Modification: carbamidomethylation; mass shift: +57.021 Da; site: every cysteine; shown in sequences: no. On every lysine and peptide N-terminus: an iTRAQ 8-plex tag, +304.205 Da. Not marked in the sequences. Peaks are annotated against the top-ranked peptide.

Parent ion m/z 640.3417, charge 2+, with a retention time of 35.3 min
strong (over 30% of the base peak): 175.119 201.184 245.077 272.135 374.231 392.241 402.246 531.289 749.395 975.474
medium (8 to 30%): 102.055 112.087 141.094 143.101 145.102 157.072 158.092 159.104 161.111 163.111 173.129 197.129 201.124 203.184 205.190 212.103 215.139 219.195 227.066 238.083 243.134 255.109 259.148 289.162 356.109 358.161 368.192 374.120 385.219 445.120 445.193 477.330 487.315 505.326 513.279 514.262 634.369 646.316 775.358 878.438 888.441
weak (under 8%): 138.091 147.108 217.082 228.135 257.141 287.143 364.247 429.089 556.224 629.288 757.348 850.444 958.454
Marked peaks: [(102.055, "immonium E"), (112.087, "immonium R-17"), (158.092, "y1-17"), (175.119, "y1"), (215.139, "internal IE-28"), (217.082, "internal ED-28"), (227.066, "internal ED-18"), (228.135, "internal LN"), (243.134, "internal IE"), (245.077, "internal ED"), (257.141, "y4-18^2"), (272.135, "y2-17"), (289.162, "y2"), (356.109, "internal EDE-18"), (358.161, "internal IED"), (364.247, "a1"), (374.120, "internal EDE"), (385.219, "y3-17"), (392.241, "b1"), (402.246, "y3"), (477.330, "a2"), (487.315, "b2-18"), (505.326, "b2"), (513.279, "y4-18"), (514.262, "y4-17"), (531.289, "y4"), (629.288, "y5-17"), (634.369, "b3"), (646.316, "y5"), (749.395, "b4"), (757.348, "y6-18"), (775.358, "y6"), (850.444, "a5"), (878.438, "b5"), (888.441, "y7")]
Top hit: SIEDELNR
How sure: more likely than not, 80%
Close rivals: SLEDEINR - less likely, 20%

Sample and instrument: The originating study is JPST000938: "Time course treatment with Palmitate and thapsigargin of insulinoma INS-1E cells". The analysed material came from Rattus rattus. Proteolytic enzyme: trypsin. Recorded with HCD fragmentation (instrument: LTQ Orbitrap Velos).